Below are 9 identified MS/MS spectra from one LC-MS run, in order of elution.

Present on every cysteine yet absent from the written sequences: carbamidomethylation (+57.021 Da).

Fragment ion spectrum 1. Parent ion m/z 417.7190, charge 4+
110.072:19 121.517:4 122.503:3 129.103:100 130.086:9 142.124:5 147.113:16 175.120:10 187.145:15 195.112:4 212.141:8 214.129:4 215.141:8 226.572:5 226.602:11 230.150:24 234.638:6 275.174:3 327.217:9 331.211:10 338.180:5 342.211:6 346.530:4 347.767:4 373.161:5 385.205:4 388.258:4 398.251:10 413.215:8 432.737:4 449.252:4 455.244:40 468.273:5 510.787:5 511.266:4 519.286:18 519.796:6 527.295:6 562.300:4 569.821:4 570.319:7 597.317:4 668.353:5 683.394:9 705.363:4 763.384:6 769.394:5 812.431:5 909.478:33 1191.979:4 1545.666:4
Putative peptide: RGLAEEDKTAEHGVR
Confidence in the match: very high
Chemical formula: C68H114N24O25 | Precursor error: +4.9 ppm | Matched intensity: 23% | Backbone bonds with an ion: 12 of 14
Peak labels:
175.12,y(1)+ +R
331.21,y(3)+ +GV
468.27,y(4)+ +H
234.64,y(4)++
597.32,y(5)+ +E
668.35,y(6)+ +A
769.39,y(7)+ +T
385.21,y(7)++
449.25,y(8)++ +K
338.18,y(9)+++ +D
214.13,b(2)+ +RG
327.22,b(3)+ +L
398.25,b(4)+ +A
527.30,b(5)+ +E
413.22,parent-H2O++++
110.07,imm. H

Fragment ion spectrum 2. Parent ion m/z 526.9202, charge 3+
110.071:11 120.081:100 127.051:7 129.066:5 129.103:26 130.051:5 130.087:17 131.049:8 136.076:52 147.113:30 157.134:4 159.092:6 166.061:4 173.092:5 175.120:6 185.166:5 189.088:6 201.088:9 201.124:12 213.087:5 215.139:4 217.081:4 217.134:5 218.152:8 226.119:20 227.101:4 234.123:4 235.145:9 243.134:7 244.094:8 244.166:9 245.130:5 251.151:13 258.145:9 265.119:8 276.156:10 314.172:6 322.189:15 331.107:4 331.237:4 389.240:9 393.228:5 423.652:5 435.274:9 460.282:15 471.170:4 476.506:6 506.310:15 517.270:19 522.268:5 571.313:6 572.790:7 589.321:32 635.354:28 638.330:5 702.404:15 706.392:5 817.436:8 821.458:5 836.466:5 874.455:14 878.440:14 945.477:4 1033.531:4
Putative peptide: MESTPPTEAFAELR
Confidence in the match: high
Chemical formula: C68H107N17O24S | Precursor error: -0.5 ppm | Matched intensity: 24% | Backbone bonds with an ion: 4 of 13
Peak labels:
175.12,y(1)+ +R
635.35,y(5)+
706.39,y(6)+ +A
1033.53,y(9)+ +PTE
517.27,y(9)++
817.44,y(7)-H2O+
314.17,internal-AEL
120.08,imm. F
Apparently also in the isolation window: IHALAEAGDIEALEK (3+, m/z 527.28): y(1)+ 147.11, b(2)+ 251.15, y(2)+ 276.16, b(3)+ 322.19, y(3)+ 389.24, b(4)+ 435.27, y(4)+ 460.28, b(5)+ 506.31, y(5)+ 589.32, y(6)+ 702.40, y(8)+ 874.46, b(9)+ 878.44

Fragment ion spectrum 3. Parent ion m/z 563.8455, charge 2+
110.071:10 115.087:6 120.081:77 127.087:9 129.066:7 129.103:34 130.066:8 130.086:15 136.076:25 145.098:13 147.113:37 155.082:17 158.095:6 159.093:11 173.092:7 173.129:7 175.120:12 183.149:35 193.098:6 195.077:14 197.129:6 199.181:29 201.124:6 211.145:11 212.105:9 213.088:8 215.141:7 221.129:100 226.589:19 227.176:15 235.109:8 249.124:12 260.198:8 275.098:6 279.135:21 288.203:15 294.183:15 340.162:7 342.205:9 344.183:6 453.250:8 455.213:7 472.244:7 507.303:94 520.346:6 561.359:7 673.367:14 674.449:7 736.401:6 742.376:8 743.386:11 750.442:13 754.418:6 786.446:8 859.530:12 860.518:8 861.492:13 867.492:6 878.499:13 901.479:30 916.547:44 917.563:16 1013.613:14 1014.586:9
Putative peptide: IPGGGAISTLLK
Confidence in the match: very high
Chemical formula: C51H91N13O15 | Precursor error: +0.6 ppm | Matched intensity: 35% | Backbone bonds with an ion: 8 of 11
Peak labels:
147.11,y(1)+ +K
260.20,y(2)+ +L
561.36,y(5)+ +STL
674.45,y(6)+ +I
859.53,y(9)+ +GGA
916.55,y(10)+ +G
1013.61,y(11)+ +P
507.30,y(11)++
211.15,b(2)+ +IP
453.25,b(6)+
754.42,b(9)+ +IST
867.49,b(10)+ +L
129.10,y(1)-H2O+
130.09,y(1)-NH3+
736.40,b(9)-H2O+
183.15,a(2)+
212.11,internal-PGG
340.16,internal-PGGGA

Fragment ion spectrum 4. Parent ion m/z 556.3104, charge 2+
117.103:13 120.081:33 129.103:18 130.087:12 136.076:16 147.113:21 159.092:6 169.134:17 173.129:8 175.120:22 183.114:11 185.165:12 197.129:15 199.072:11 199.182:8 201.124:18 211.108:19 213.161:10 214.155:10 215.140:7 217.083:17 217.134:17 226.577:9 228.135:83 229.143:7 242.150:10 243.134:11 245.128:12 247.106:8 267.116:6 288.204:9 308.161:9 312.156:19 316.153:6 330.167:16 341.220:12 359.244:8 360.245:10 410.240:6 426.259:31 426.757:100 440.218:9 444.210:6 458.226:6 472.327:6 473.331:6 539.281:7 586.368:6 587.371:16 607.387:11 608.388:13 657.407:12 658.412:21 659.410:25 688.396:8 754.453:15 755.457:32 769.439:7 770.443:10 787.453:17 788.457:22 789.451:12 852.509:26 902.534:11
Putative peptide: (-17.03)-QTIEANLALR
Confidence in the match: high
Chemical formula: C48H82N14O16 | Precursor error: +2.6 ppm | Matched intensity: 7% | Backbone bonds with an ion: 6 of 9
Peak labels:
175.12,y(1)+ +R
288.20,y(2)+ +L
359.24,y(3)+ +A
472.33,y(4)+ +L
586.37,y(5)+ +N
657.41,y(6)+ +A
308.16,b(3)-H2O+

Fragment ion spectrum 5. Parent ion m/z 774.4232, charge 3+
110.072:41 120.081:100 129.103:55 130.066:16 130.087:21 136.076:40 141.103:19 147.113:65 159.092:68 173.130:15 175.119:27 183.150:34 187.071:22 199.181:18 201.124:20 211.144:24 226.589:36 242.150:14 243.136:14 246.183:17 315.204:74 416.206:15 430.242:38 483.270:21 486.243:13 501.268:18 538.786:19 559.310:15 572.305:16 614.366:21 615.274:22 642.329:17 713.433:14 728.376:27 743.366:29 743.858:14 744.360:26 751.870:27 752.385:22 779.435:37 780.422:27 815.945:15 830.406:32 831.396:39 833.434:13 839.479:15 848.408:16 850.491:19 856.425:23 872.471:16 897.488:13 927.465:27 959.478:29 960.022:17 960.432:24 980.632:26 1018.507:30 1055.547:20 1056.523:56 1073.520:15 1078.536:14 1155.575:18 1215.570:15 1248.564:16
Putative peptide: LSTQVKPLIWVEAQIESHSR
Confidence in the match: very high
Chemical formula: C104H169N29O31 | Precursor error: -2.7 ppm | Matched intensity: 24% | Backbone bonds with an ion: 10 of 19
Peak labels:
175.12,y(1)+ +R
486.24,y(4)+ +SHS
615.27,y(5)+ +E
728.38,y(6)+ +I
856.43,y(7)+ +Q
927.47,y(8)+ +A
1056.52,y(9)+ +E
1155.58,y(10)+ +V
201.12,b(2)+ +LS
980.63,b(9)+
850.49,b(8)-NH3+
173.13,a(2)+
110.07,imm. H
159.09,imm. W
Apparently also in the isolation window: MGINPIM(+15.99)MSAGELESGNAGEPAK (3+, m/z 774.03): y(1)+ 147.11, y(3)+ 315.20, y(5)+ 501.27, y(6)+ 572.31, y(8)+ 743.37, y(9)+ 830.41

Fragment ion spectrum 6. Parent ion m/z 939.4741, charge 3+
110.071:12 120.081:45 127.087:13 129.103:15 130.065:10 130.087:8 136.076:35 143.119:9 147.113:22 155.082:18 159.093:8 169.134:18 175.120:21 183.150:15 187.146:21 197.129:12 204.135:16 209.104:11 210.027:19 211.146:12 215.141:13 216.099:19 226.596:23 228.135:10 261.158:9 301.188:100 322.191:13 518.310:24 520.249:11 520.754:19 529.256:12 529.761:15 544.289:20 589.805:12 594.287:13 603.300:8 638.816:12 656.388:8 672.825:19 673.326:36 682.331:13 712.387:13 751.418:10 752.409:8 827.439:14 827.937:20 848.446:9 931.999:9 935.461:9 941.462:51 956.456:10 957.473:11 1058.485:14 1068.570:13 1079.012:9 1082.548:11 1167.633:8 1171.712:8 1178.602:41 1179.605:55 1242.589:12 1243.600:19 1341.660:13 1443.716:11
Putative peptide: RFHEETGVTFASLYPGCIASTGLFR
Confidence in the match: high
Chemical formula: C127H190N34O37S | Precursor error: +9.0 ppm | Matched intensity: 33% | Backbone bonds with an ion: 7 of 24
Peak labels:
175.12,y(1)+ +R
322.19,y(2)+ +F
751.42,y(7)+
1178.60,y(11)+
589.81,y(11)++
1341.66,y(12)+ +Y
956.46,b(8)+
529.26,b(9)++ +T
520.25,b(9)-H2O++
594.29,b(10)-NH3++
672.83,b(12)-H2O++
673.33,b(12)-NH3++
110.07,imm. H
120.08,imm. F
136.08,imm. Y
529.76,b(9)++ isotope
1179.61,y(11)+ isotope

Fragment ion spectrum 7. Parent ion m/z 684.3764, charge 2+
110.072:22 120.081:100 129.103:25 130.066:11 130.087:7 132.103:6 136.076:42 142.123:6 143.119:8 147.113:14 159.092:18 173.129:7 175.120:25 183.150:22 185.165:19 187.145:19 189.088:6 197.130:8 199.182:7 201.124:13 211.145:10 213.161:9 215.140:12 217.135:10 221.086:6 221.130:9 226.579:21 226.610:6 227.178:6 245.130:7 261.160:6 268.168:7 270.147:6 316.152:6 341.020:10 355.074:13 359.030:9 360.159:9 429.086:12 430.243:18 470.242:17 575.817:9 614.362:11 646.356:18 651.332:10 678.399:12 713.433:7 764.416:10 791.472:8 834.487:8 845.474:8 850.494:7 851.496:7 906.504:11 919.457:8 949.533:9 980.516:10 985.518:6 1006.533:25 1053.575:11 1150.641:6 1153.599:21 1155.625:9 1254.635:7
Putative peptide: ITFGDTNLAIFR
Confidence in the match: high
Chemical formula: C63H98N16O18 | Precursor error: +10.0 ppm | Matched intensity: 27% | Backbone bonds with an ion: 5 of 11
Peak labels:
175.12,y(1)+ +R
834.49,y(7)+
1006.53,y(9)+ +GD
1153.60,y(10)+ +F
1254.64,y(11)+ +T
215.14,b(2)+ +IT
197.13,b(2)-H2O+
187.15,a(2)+
120.08,imm. F

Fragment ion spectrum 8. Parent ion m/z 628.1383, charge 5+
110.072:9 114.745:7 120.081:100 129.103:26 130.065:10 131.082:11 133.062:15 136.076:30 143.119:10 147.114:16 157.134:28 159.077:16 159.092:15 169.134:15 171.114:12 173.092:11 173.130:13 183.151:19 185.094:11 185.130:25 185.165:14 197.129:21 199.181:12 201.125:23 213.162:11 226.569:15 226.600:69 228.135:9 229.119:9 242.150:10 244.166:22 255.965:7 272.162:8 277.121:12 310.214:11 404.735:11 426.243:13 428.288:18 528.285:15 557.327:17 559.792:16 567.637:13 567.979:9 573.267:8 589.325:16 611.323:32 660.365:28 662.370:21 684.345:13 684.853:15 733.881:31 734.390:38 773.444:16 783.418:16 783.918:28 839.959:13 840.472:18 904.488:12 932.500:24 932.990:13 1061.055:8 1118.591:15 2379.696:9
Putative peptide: LAISTALSSAASAEGGAIVVEEFGEKFEKPK
Confidence in the match: high
Chemical formula: C140H226N34O47 | Precursor error: +6.7 ppm | Matched intensity: 36% | Backbone bonds with an ion: 9 of 30
Peak labels:
147.11,y(1)+ +K
244.17,y(2)+ +P
684.35,y(11)++
733.88,y(12)++ +V
783.42,y(13)++ +V
839.96,y(14)++ +I
932.50,y(17)++ +GGA
185.13,b(2)+ +LA
557.33,b(6)+
129.10,y(1)-H2O+
242.15,y(4)-H2O++
611.32,y(10)-NH3++
157.13,a(2)+
272.16,internal-AIS
120.08,imm. F
783.92,y(13)++ isotope

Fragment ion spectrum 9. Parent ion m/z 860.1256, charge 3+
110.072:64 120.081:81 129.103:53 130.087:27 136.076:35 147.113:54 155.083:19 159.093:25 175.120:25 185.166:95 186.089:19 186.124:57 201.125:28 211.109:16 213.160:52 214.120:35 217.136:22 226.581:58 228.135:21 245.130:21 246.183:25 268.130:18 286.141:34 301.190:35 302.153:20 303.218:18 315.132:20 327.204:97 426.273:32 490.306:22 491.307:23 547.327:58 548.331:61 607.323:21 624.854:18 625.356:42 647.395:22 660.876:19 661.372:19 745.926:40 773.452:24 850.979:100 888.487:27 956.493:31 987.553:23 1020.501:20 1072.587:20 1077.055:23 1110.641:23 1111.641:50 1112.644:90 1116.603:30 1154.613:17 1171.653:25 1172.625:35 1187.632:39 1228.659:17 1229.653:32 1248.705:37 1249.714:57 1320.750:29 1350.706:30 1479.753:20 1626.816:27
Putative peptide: VINVLEGQVFEYAEVDEIVEKR
Confidence in the match: very high
Chemical formula: C116H184N28O38 | Precursor error: +8.7 ppm | Matched intensity: 32% | Backbone bonds with an ion: 14 of 21
Peak labels:
175.12,y(1)+ +R
303.22,y(2)+ +K
773.45,y(6)+
888.49,y(7)+ +D
987.55,y(8)+ +V
1116.60,y(9)+ +E
1187.63,y(10)+ +A
1350.71,y(11)+ +Y
1479.75,y(12)+ +E
1626.82,y(13)+ +F
1020.50,y(17)++
1077.06,y(18)++ +L
213.16,b(2)+ +VI
327.20,b(3)+ +N
426.27,b(4)+ +V
1228.66,b(11)+
185.17,a(2)+
315.13,internal-EGQ
120.08,imm. F
136.08,imm. Y

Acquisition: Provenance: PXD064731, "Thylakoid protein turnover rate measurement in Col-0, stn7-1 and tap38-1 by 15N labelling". This one is from Arabidopsis thaliana. Sample details: strain: Col-0; genotype: wild type; treatment: 15N metabolic labelling. The enzyme used for digestion was trypsin. Which instrument and fragmentation? Orbitrap Exploris 240 and HCD.